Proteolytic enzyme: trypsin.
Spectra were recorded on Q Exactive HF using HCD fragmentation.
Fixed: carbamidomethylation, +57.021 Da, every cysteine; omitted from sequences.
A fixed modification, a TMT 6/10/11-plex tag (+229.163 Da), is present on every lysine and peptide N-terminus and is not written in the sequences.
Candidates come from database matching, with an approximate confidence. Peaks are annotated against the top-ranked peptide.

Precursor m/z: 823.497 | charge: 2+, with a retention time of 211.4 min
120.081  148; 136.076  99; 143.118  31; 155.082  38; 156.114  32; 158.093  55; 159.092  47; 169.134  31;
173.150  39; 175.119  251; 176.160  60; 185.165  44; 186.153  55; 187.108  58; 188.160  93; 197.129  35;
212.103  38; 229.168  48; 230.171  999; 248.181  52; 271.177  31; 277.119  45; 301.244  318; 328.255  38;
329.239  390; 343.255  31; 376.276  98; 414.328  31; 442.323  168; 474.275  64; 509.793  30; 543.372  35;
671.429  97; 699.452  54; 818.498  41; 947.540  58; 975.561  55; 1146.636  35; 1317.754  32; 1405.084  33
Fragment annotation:
y1	175.119
y7	699.452
y9	975.561
y12	1317.754
b1	329.239
b2	442.323
b3	543.372
b4	671.429
b5	818.498
b6	947.540
b9	1146.636
y1-17	158.093
y2-17	271.177
a1	301.244
a2	414.328
FE internal	277.119
immonium F	120.081
whole tag	230.171
Plausible peptides: {"VLTQFEAAGLVLR": "99%"}
Explained intensity: 72%
Bonds covered: 8 of 12
Order taken from the database: A7-G9, L10-L12